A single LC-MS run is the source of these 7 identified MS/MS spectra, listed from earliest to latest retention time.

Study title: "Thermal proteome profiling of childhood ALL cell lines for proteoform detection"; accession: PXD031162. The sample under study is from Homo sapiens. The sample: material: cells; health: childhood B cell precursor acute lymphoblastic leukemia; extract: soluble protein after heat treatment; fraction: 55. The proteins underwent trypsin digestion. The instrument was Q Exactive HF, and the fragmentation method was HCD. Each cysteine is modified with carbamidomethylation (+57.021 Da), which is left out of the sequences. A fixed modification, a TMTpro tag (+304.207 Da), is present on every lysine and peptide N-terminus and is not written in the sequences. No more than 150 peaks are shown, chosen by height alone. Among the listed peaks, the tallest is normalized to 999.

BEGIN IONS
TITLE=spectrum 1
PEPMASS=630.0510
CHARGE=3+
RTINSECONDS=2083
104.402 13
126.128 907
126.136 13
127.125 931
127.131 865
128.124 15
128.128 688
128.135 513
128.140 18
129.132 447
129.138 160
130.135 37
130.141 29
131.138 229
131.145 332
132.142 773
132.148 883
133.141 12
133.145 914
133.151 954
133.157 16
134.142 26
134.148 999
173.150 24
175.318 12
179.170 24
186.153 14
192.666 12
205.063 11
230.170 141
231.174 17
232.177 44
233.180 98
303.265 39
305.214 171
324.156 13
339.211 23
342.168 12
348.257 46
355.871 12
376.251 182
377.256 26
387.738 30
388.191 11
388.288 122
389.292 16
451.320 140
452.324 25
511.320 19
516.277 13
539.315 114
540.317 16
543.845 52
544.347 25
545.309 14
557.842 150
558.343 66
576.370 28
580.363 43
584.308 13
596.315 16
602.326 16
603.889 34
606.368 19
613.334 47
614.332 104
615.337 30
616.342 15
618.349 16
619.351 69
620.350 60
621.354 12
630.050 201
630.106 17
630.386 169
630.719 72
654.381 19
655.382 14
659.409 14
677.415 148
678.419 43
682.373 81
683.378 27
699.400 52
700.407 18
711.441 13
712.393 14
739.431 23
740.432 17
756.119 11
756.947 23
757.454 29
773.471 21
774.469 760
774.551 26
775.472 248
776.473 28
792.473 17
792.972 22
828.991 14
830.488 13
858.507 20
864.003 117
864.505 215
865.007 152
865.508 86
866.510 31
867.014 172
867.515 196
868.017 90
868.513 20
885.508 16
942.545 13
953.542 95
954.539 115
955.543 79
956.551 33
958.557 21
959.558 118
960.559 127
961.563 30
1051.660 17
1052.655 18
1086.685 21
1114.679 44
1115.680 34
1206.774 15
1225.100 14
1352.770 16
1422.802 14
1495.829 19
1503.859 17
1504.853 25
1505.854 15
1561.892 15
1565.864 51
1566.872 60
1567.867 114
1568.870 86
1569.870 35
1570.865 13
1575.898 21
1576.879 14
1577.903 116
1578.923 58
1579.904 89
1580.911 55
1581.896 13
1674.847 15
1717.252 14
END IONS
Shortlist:
* AYE(+14.02)KPPEK: 0.90
Modified residues: methylation on E3
Chemical formula: C69[13C]21H145N13[15N]6O23
Theoretical neutral mass: 1887.1287 Da
Cleavages seen: 7 of 7
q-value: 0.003
Peak assignments:
mz,ion
451.320,y(1)+
580.363,y(2)+
677.415,y(3)+
339.211,y(3)++
774.469,y(4)+
387.738,y(4)++
1206.774,y(5)+
603.889,y(5)++
756.947,y(7)++
376.251,b(1)+
539.315,b(2)+
682.373,b(3)+
1114.679,b(4)+
557.842,b(4)++
606.368,b(5)++
659.409,y(3)-H2O+
348.257,a(1)+
511.320,a(2)+
654.381,a(3)+
1086.685,a(4)+
630.050,p+++
324.156,int. PPE
739.431,int. YE(+14.02)K
305.214,cleaved tag
126.128,reporter ion
126.136,reporter ion
127.125,reporter ion
127.131,reporter ion
128.124,reporter ion
128.128,reporter ion
128.135,reporter ion
128.140,reporter ion
129.132,reporter ion
129.138,reporter ion
130.135,reporter ion
130.141,reporter ion
131.138,reporter ion
131.145,reporter ion
132.142,reporter ion
132.148,reporter ion
133.141,reporter ion
133.145,reporter ion
133.151,reporter ion
133.157,reporter ion
134.142,reporter ion
134.148,reporter ion
377.256,b(1)+ M+1
452.324,y(1)+ M+1
540.317,b(2)+ M+1
558.343,b(4)++ M+1
630.386,p+++ M+1
630.719,p+++ M+2
655.382,a(3)+ M+1
678.419,y(3)+ M+1
683.378,b(3)+ M+1
740.432,int. YE(+14.02)K M+1
757.454,y(7)++ M+1
775.472,y(4)+ M+1
776.473,y(4)+ M+2
1115.680,b(4)+ M+1

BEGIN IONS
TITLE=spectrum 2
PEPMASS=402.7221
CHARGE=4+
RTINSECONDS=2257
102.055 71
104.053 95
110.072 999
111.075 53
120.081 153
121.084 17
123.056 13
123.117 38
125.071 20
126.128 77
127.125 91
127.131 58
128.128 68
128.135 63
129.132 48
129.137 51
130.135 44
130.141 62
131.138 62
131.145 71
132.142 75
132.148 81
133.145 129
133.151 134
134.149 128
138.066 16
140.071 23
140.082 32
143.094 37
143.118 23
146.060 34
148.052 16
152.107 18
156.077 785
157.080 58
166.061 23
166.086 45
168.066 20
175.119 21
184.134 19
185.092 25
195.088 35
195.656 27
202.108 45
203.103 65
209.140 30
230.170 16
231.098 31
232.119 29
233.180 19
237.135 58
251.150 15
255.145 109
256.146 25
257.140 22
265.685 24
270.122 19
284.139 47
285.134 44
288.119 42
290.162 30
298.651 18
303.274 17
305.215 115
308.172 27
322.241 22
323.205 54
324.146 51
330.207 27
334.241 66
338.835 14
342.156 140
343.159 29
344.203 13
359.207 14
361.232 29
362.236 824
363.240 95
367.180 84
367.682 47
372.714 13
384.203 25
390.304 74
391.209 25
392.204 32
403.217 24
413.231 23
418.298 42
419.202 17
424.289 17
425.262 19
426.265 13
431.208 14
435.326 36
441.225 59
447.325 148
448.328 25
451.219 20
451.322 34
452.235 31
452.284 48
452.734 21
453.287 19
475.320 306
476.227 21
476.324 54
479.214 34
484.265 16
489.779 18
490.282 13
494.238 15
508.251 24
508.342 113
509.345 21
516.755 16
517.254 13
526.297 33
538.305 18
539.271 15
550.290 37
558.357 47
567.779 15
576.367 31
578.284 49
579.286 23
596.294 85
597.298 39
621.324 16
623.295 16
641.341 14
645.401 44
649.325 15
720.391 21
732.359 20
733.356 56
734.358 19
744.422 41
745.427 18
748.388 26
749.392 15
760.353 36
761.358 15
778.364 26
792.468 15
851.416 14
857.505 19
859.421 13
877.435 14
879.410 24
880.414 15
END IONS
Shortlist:
* GLTEGLHGFHVH: 0.99
Modified residues: only the fixed ones
Chemical formula: C67[13C]7H111N19[15N]2O19
Theoretical neutral mass: 1606.8541 Da
Cleavages seen: 10 of 11
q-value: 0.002
Peptide ends: one end was not made by the enzyme
Peak assignments:
mz,ion
156.077,y(1)+
255.145,y(2)+
392.204,y(3)+
539.271,y(4)+
596.294,y(5)+
298.651,y(5)++
733.356,y(6)+
367.180,y(6)++
452.235,y(8)++
516.755,y(9)++
362.236,b(1)+
475.320,b(2)+
576.367,b(3)+
138.066,y(1)-H2O+
237.135,y(2)-H2O+
558.357,b(3)-H2O+
744.422,b(5)-H2O+
857.505,b(6)-H2O+
526.297,b(8)-H2O++
334.241,a(1)+
447.325,a(2)+
195.088,int. HG
203.103,int. TE-CO
231.098,int. TE
251.150,int. LH
257.140,int. FH-CO
285.134,int. FH
288.119,int. TEG
308.172,int. GLH
342.156,int. HGF
384.203,int. FHV
441.225,int. GFHV
479.214,int. HGFH
102.055,imm. E
110.072,imm. H
120.081,imm. F
305.215,cleaved tag
126.128,reporter ion
127.125,reporter ion
127.131,reporter ion
128.128,reporter ion
128.135,reporter ion
129.132,reporter ion
129.137,reporter ion
130.135,reporter ion
130.141,reporter ion
131.138,reporter ion
131.145,reporter ion
132.142,reporter ion
132.148,reporter ion
133.145,reporter ion
133.151,reporter ion
134.149,reporter ion
111.075,imm. H M+1
121.084,imm. F M+1
157.080,y(1)+ M+1
256.146,y(2)+ M+1
343.159,int. HGF M+1
363.240,b(1)+ M+1
367.682,y(6)++ M+1
448.328,a(2)+ M+1
452.734,y(8)++ M+1
476.324,b(2)+ M+1
517.254,y(9)++ M+1
597.298,y(5)+ M+1
734.358,y(6)+ M+1
745.427,b(5)-H2O+ M+1

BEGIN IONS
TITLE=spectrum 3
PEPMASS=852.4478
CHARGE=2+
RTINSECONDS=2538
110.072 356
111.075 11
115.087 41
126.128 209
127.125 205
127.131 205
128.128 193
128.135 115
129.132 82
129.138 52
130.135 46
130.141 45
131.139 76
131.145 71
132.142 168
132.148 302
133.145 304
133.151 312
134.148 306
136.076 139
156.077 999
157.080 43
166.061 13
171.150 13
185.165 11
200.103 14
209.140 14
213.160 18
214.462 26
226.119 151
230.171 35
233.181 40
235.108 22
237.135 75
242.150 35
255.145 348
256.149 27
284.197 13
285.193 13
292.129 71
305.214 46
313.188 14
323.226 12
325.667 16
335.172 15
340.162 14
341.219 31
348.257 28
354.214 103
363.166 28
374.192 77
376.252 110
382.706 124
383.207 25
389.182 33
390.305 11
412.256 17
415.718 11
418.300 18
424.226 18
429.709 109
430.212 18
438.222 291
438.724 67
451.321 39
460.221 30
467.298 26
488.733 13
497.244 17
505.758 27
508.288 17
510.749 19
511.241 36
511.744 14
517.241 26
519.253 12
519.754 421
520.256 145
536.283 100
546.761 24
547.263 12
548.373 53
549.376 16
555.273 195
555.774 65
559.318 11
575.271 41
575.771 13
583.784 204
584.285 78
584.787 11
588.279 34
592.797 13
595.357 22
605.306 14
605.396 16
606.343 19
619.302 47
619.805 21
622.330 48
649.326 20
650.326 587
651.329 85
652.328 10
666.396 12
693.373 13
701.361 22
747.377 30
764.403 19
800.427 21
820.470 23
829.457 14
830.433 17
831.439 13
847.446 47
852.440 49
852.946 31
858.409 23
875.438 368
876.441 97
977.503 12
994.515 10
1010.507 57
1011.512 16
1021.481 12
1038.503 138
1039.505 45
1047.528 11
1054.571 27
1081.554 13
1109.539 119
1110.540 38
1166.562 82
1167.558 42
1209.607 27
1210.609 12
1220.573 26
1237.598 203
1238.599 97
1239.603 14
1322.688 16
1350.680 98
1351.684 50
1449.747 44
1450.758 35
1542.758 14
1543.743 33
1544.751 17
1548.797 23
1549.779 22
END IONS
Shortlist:
* ACNPQYAGAIVVH: 0.99
Modified residues: only the fixed ones
Chemical formula: C69[13C]7H119N19[15N]2O21S
Theoretical neutral mass: 1702.8786 Da
Cleavages seen: 12 of 12
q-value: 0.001
Peptide ends: one end was not made by the enzyme
Peak assignments:
mz,ion
156.077,y(1)+
255.145,y(2)+
354.214,y(3)+
467.298,y(4)+
595.357,y(6)+
666.396,y(7)+
829.457,y(8)+
1054.571,y(10)+
376.252,b(1)+
536.283,b(2)+
650.326,b(3)+
747.377,b(4)+
875.438,b(5)+
1038.503,b(6)+
1109.539,b(7)+
1166.562,b(8)+
1237.598,b(9)+
1350.680,b(10)+
1449.747,b(11)+
237.135,y(2)-H2O+
858.409,b(5)-NH3+
1021.481,b(6)-NH3+
1220.573,b(9)-NH3+
348.257,a(1)+
508.288,a(2)+
622.330,a(3)+
847.446,a(5)+
1010.507,a(6)+
1209.607,a(9)+
1322.688,a(10)+
185.165,int. IV-CO
200.103,int. AGA
213.160,int. IV
226.119,int. PQ
235.108,int. YA
242.150,int. GAI
284.197,int. AIV
292.129,int. QY
313.188,int. AGAI
340.162,int. NPQ
341.219,int. GAIV
363.166,int. QYA
389.182,int. PQY
460.221,int. PQYA
517.241,int. PQYAG
588.279,int. PQYAGA
110.072,imm. H
136.076,imm. Y
305.214,cleaved tag
126.128,reporter ion
127.125,reporter ion
127.131,reporter ion
128.128,reporter ion
128.135,reporter ion
129.132,reporter ion
129.138,reporter ion
130.135,reporter ion
130.141,reporter ion
131.139,reporter ion
131.145,reporter ion
132.142,reporter ion
132.148,reporter ion
133.145,reporter ion
133.151,reporter ion
134.148,reporter ion
111.075,imm. H M+1
157.080,y(1)+ M+1
256.149,y(2)+ M+1
651.329,b(3)+ M+1
652.328,b(3)+ M+2
876.441,b(5)+ M+1
1011.512,a(6)+ M+1
1039.505,b(6)+ M+1
1110.540,b(7)+ M+1
1167.558,b(8)+ M+1
1210.609,a(9)+ M+1
1238.599,b(9)+ M+1
1239.603,b(9)+ M+2
1351.684,b(10)+ M+1
1450.758,b(11)+ M+1

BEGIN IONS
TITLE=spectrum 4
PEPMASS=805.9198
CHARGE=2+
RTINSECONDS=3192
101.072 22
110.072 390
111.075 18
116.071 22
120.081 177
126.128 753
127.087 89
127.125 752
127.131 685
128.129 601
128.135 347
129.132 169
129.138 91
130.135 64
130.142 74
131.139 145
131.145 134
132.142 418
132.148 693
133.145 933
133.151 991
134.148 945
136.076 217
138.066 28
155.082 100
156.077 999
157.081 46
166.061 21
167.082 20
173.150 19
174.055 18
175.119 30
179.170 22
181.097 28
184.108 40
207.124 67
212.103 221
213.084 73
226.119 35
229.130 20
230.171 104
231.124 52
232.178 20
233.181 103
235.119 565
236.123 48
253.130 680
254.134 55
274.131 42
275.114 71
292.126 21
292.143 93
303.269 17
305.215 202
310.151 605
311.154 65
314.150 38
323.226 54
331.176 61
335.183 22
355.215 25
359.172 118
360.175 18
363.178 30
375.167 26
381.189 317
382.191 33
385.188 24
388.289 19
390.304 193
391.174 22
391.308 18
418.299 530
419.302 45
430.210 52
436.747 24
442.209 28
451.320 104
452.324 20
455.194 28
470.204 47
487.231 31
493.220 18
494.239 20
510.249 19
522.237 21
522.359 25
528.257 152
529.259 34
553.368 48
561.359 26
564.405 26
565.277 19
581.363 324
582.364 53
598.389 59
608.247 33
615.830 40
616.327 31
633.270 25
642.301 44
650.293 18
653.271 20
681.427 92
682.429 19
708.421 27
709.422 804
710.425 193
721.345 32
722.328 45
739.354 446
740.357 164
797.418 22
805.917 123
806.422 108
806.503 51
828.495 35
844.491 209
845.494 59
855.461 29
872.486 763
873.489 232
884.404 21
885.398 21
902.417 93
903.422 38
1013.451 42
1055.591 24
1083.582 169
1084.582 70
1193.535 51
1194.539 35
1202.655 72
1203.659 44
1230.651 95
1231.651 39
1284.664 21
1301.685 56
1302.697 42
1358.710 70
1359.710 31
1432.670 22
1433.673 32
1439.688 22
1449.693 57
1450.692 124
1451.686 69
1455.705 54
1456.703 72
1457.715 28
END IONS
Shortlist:
* LYQYPNFAGPH: 0.99
Modified residues: only the fixed ones
Chemical formula: C71[13C]7H108N16[15N]2O19
Theoretical neutral mass: 1609.8214 Da
Cleavages seen: 10 of 10
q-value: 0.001
Peptide ends: one end was not made by the enzyme
Peak assignments:
mz,ion
156.077,y(1)+
253.130,y(2)+
310.151,y(3)+
381.189,y(4)+
528.257,y(5)+
642.301,y(6)+
739.354,y(7)+
902.417,y(8)+
1193.535,y(10)+
418.299,b(1)+
581.363,b(2)+
709.422,b(3)+
872.486,b(4)+
1083.582,b(6)+
1230.651,b(7)+
1301.685,b(8)+
1358.710,b(9)+
138.066,y(1)-H2O+
235.119,y(2)-H2O+
292.143,y(3)-H2O+
363.178,y(4)-H2O+
722.328,y(7)-NH3+
885.398,y(8)-NH3+
1013.451,y(9)-NH3+
855.461,b(4)-NH3+
1284.664,b(8)-NH3+
390.304,a(1)+
553.368,a(2)+
681.427,a(3)+
844.491,a(4)+
1055.591,a(6)+
1202.655,a(7)+
805.917,p++
127.087,int. GP-CO
155.082,int. GP
184.108,int. PN-CO
212.103,int. PN
226.119,int. AGP
359.172,int. PNF
375.167,int. YPN
430.210,int. PNFA
455.194,int. YQY
487.231,int. PNFAG
522.237,int. YPNF
101.072,imm. Q
110.072,imm. H
120.081,imm. F
136.076,imm. Y
305.215,cleaved tag
126.128,reporter ion
127.125,reporter ion
127.131,reporter ion
128.129,reporter ion
128.135,reporter ion
129.132,reporter ion
129.138,reporter ion
130.135,reporter ion
130.142,reporter ion
131.139,reporter ion
131.145,reporter ion
132.142,reporter ion
132.148,reporter ion
133.145,reporter ion
133.151,reporter ion
134.148,reporter ion
111.075,imm. H M+1
157.081,y(1)+ M+1
236.123,y(2)-H2O+ M+1
254.134,y(2)+ M+1
311.154,y(3)+ M+1
360.175,int. PNF M+1
382.191,y(4)+ M+1
391.308,a(1)+ M+1
419.302,b(1)+ M+1
529.259,y(5)+ M+1
582.364,b(2)+ M+1
682.429,a(3)+ M+1
710.425,b(3)+ M+1
740.357,y(7)+ M+1
806.422,p++ M+1
845.494,a(4)+ M+1
873.489,b(4)+ M+1
903.422,y(8)+ M+1
1084.582,b(6)+ M+1
1194.539,y(10)+ M+1
1203.659,a(7)+ M+1
1231.651,b(7)+ M+1
1302.697,b(8)+ M+1
1359.710,b(9)+ M+1

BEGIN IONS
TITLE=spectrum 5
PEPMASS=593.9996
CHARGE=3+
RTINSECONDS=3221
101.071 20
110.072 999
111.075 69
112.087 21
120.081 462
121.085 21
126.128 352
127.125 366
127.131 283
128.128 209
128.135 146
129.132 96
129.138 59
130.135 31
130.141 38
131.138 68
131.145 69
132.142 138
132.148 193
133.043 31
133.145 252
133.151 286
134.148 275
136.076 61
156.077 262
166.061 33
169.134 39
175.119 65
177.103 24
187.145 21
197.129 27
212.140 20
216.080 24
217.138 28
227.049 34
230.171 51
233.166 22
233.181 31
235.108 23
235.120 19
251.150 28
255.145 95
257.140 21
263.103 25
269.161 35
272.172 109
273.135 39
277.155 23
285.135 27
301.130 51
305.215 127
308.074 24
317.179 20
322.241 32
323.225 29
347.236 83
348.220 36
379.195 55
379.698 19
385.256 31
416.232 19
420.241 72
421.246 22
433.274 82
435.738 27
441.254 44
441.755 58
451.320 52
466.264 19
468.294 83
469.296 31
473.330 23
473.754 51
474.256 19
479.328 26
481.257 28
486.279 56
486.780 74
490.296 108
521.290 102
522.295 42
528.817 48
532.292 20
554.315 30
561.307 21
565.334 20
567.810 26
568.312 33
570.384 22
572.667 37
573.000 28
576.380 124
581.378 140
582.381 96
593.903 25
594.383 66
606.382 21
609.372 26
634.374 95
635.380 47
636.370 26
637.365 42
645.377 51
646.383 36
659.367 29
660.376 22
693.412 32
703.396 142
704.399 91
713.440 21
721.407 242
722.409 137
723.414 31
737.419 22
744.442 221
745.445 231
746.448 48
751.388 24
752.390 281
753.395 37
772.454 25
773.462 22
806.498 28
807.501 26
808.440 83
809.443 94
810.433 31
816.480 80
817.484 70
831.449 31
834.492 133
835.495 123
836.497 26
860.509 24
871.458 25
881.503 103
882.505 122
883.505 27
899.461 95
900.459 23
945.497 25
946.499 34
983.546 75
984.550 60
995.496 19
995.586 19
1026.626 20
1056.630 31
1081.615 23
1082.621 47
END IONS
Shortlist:
* DTLSIHYLM(+15.99)LPR picked at isotope +1: 0.99
Modified residues: oxidation on M9
Chemical formula: C74[13C]7H132N18[15N]2O22S
Theoretical neutral mass: 1777.9721 Da
Cleavages seen: 11 of 11
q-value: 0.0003
Peak assignments:
mz,ion
175.119,y(1)+
272.172,y(2)+
385.256,y(3)+
532.292,y(4)+
645.377,y(5)+
808.440,y(6)+
945.497,y(7)+
420.241,b(1)+
521.290,b(2)+
634.374,b(3)+
721.407,b(4)+
834.492,b(5)+
486.279,b(6)++
567.810,b(7)++
255.145,y(2)-NH3+
468.294,y(4)-CH4SO+
581.378,y(5)-CH4SO+
744.442,y(6)-CH4SO+
881.503,y(7)-CH4SO+
1081.615,y(9)-CH4SO+
703.396,b(4)-H2O+
816.480,b(5)-H2O+
606.382,a(3)+
693.412,a(4)+
806.498,a(5)+
110.072,imm. H
112.087,imm. R-NH3
136.076,imm. Y
305.215,cleaved tag
126.128,reporter ion
127.125,reporter ion
127.131,reporter ion
128.128,reporter ion
128.135,reporter ion
129.132,reporter ion
129.138,reporter ion
130.135,reporter ion
130.141,reporter ion
131.138,reporter ion
131.145,reporter ion
132.142,reporter ion
132.148,reporter ion
133.145,reporter ion
133.151,reporter ion
134.148,reporter ion
111.075,imm. H M+1
421.246,b(1)+ M+1
469.296,y(4)-CH4SO+ M+1
486.780,b(6)++ M+1
522.295,b(2)+ M+1
568.312,b(7)++ M+1
582.381,y(5)-CH4SO+ M+1
635.380,b(3)+ M+1
646.383,y(5)+ M+1
704.399,b(4)-H2O+ M+1
722.409,b(4)+ M+1
723.414,b(4)+ M+2
745.445,y(6)-CH4SO+ M+1
746.448,y(6)-CH4SO+ M+2
807.501,a(5)+ M+1
809.443,y(6)+ M+1
817.484,b(5)-H2O+ M+1
835.495,b(5)+ M+1
836.497,b(5)+ M+2
882.505,y(7)-CH4SO+ M+1
883.505,y(7)-CH4SO+ M+2
946.499,y(7)+ M+1
1082.621,y(9)-CH4SO+ M+1

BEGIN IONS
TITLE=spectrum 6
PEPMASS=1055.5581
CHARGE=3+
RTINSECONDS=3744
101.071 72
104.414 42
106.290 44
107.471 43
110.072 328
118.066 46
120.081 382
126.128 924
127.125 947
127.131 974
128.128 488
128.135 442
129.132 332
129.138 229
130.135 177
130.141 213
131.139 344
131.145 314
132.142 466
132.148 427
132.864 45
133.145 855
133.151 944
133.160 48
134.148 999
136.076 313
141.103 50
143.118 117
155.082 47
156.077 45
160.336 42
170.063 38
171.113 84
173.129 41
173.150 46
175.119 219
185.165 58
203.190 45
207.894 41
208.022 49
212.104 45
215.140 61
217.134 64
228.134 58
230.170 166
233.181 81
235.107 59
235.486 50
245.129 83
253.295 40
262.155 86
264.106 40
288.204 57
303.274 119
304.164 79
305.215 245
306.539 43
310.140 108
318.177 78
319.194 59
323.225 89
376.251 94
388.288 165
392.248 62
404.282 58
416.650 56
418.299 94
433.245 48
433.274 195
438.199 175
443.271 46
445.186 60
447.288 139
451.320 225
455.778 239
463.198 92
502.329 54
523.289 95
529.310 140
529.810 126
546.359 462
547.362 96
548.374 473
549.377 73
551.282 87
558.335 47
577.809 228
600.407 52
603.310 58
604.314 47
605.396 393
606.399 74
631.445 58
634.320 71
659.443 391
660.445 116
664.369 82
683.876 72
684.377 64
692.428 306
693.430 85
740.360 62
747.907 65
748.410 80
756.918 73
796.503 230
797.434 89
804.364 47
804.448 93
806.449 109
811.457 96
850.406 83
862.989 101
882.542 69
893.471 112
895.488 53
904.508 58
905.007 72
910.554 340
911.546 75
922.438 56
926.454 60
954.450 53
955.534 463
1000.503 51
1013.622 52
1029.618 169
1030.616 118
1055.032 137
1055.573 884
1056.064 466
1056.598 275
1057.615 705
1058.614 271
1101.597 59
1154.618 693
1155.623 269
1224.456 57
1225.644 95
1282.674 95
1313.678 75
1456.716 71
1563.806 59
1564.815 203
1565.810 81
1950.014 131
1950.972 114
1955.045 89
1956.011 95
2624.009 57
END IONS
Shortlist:
* QLLHNFPPDQLTSSGAPFW(+31.99)SGPK: 0.90
Modified residues: dioxidation on W19
Chemical formula: C133[13C]14H220N32[15N]4O41
Theoretical neutral mass: 3163.6588 Da
Cleavages seen: 15 of 22
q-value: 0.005
Peak assignments:
mz,ion
451.320,y(1)+
548.374,y(2)+
605.396,y(3)+
692.428,y(4)+
1154.618,y(7)+
577.809,y(7)++
1282.674,y(9)+
433.274,b(1)+
546.359,b(2)+
659.443,b(3)+
796.503,b(4)+
910.554,b(5)+
455.778,b(5)++
1057.615,b(6)+
529.310,b(6)++
683.876,b(9)++
747.907,b(10)++
804.448,b(11)++
893.471,y(5)-NH3+
631.445,a(3)+
1029.618,a(6)+
155.082,int. GP
215.140,int. LT
217.134,int. FP-CO
245.129,int. FP
310.140,int. PPD
438.199,int. PPDQ
463.198,int. PFW(+31.99)
551.282,int. PPDQL
101.071,imm. Q
110.072,imm. H
120.081,imm. F
305.215,cleaved tag
126.128,reporter ion
127.125,reporter ion
127.131,reporter ion
128.128,reporter ion
128.135,reporter ion
129.132,reporter ion
129.138,reporter ion
130.135,reporter ion
130.141,reporter ion
131.139,reporter ion
131.145,reporter ion
132.142,reporter ion
132.148,reporter ion
133.145,reporter ion
133.151,reporter ion
134.148,reporter ion
529.810,b(6)++ M+1
547.362,b(2)+ M+1
549.377,y(2)+ M+1
606.399,y(3)+ M+1
660.445,b(3)+ M+1
684.377,b(9)++ M+1
693.430,y(4)+ M+1
748.410,b(10)++ M+1
1030.616,a(6)+ M+1
1058.614,b(6)+ M+1
1155.623,y(7)+ M+1

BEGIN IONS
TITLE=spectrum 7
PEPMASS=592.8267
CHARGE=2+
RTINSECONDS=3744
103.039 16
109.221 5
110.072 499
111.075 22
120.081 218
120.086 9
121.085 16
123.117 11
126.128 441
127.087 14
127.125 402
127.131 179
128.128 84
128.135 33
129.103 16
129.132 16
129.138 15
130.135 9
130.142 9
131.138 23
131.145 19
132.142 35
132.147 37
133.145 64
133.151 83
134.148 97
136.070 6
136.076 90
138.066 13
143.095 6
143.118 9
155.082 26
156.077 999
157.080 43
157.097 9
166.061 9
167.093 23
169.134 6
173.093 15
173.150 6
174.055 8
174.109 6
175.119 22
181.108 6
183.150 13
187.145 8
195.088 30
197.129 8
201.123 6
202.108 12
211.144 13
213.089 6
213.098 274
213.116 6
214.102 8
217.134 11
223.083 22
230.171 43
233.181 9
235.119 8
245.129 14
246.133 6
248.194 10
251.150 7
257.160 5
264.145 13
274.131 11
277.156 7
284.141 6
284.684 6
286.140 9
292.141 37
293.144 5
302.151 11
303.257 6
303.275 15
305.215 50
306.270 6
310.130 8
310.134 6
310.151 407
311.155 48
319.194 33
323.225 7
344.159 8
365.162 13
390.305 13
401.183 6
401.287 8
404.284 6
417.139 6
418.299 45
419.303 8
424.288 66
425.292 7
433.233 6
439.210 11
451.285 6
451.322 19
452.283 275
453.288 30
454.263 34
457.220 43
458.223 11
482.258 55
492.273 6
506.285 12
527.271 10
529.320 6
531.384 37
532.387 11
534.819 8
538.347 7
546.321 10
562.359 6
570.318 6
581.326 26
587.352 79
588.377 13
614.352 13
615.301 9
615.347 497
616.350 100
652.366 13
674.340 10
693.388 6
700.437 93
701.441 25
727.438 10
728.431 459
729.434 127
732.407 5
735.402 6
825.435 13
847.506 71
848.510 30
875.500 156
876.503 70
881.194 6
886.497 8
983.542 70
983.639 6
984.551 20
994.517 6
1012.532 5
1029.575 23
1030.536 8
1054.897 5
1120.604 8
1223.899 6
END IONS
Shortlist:
* FYLFPGH: 0.99
Modified residues: only the fixed ones
Chemical formula: C54[13C]7H82N10[15N]2O12
Theoretical neutral mass: 1183.6351 Da
Cleavages seen: 6 of 6
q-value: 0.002
Peptide ends: one end was not made by the enzyme
Peak assignments:
mz,ion
156.077,y(1)+
213.098,y(2)+
310.151,y(3)+
457.220,y(4)+
452.283,b(1)+
615.347,b(2)+
728.431,b(3)+
875.500,b(4)+
1029.575,b(6)+
138.066,y(1)-H2O+
195.088,y(2)-H2O+
292.141,y(3)-H2O+
439.210,y(4)-H2O+
424.288,a(1)+
587.352,a(2)+
700.437,a(3)+
847.506,a(4)+
127.087,int. PG-CO
155.082,int. PG
217.134,int. FP-CO
245.129,int. FP
277.156,int. YL
302.151,int. FPG
110.072,imm. H
120.081,imm. F
136.076,imm. Y
305.215,cleaved tag
126.128,reporter ion
127.125,reporter ion
127.131,reporter ion
128.128,reporter ion
128.135,reporter ion
129.132,reporter ion
129.138,reporter ion
130.135,reporter ion
130.142,reporter ion
131.138,reporter ion
131.145,reporter ion
132.142,reporter ion
132.147,reporter ion
133.145,reporter ion
133.151,reporter ion
134.148,reporter ion
111.075,imm. H M+1
121.085,imm. F M+1
157.080,y(1)+ M+1
214.102,y(2)+ M+1
246.133,int. FP M+1
293.144,y(3)-H2O+ M+1
311.155,y(3)+ M+1
425.292,a(1)+ M+1
453.288,b(1)+ M+1
458.223,y(4)+ M+1
616.350,b(2)+ M+1
701.441,a(3)+ M+1
729.434,b(3)+ M+1
848.510,a(4)+ M+1
876.503,b(4)+ M+1